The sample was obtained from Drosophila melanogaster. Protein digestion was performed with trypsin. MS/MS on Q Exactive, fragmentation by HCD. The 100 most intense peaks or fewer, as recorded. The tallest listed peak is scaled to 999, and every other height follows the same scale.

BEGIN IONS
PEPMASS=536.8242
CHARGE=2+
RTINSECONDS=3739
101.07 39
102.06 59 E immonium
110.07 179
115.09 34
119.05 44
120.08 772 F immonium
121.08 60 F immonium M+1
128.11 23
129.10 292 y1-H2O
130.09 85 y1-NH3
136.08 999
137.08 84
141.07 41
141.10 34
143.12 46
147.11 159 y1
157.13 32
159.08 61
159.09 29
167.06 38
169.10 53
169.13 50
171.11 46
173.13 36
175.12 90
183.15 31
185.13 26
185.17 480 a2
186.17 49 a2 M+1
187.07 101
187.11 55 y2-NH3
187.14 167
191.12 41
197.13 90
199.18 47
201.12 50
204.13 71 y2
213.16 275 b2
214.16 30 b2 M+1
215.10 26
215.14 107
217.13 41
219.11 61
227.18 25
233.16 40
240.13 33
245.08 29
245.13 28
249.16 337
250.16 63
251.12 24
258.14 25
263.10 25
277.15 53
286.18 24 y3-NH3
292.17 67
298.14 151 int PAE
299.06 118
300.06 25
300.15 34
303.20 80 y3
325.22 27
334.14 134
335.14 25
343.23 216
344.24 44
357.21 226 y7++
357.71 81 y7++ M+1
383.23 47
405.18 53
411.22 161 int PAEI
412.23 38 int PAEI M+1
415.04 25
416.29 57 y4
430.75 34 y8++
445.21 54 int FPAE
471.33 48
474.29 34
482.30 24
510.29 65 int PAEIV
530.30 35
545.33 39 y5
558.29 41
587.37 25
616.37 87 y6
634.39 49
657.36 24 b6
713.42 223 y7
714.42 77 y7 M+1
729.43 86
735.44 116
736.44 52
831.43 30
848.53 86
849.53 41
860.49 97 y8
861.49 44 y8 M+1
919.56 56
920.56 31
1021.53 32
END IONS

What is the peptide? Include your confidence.
LVFPAEIVGK, 0.99

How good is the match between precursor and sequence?
Calc. m/z 536.8237, error +0.9 ppm.

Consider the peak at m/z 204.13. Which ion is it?
The peak at m/z 204.13 is the ion y2, which here means the last 2 residues (GK), charge 1+.